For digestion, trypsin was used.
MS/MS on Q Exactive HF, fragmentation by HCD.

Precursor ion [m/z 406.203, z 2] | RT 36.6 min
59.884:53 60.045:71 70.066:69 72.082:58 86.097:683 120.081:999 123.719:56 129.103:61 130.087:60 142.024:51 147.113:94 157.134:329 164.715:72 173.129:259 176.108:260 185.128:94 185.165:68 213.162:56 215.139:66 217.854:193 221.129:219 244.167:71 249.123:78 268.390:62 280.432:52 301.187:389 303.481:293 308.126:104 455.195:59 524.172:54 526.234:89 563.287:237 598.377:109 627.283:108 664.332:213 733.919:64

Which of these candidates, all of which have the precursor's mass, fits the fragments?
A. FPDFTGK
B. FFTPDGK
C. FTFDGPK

Select C (FTFDGPK).

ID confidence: 0.95
Ion assignments: 70.066 is imm P, 120.081 is imm F, 129.103 is y1-H2O, 130.087 is y1-NH3, 147.113 is y1, 221.129 is a2, 244.167 is y2, 249.123 is b2, 301.187 is y3, 563.287 is y5, 664.332 is y6